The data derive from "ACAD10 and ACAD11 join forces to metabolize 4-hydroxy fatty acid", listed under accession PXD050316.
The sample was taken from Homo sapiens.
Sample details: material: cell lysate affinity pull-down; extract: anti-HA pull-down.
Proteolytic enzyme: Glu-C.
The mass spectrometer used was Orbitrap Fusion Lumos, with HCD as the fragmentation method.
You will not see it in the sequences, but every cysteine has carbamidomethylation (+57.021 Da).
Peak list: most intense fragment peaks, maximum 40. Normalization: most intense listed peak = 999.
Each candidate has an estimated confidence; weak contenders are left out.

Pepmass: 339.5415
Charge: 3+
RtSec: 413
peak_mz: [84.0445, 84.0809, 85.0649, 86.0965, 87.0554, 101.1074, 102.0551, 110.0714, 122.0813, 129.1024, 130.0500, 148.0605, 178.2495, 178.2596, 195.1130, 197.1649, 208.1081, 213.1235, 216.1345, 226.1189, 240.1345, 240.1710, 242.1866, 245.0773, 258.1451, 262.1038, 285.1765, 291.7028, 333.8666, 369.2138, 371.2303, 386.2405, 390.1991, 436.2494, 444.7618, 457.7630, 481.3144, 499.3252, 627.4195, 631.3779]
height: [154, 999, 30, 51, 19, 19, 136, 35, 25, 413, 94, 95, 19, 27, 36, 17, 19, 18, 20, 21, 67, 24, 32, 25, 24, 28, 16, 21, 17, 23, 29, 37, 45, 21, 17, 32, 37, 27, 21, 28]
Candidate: KKEKLKNE [confident, 98%]
Molecular formula: C44H81N13O14 | Monoisotopic mass: 1015.6026 Da | Bond coverage: 6 of 7 | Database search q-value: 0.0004 | Observed mass: 1015.603 Da | Residues whose order the peaks leave open: K4-L5
Ions assigned:
84.0445	Imm-E-H2O
84.0809	Imm-K-NH3
86.0965	Imm-L/I
87.0554	Imm-N
101.1074	a1
102.0551	Imm-E
129.1024	b2²⁺
130.0500	y1-H2O
148.0605	y1
240.1710	b2-NH3
245.0773	y2-NH3
262.1038	y2
333.8666	parent-NH3³⁺
369.2138	b3-NH3
371.2303	EKL internal
386.2405	b3
390.1991	y3
436.2494	y7-NH3²⁺
444.7618	y7²⁺
499.3252	KEKL internal
627.4195	b5
631.3779	y5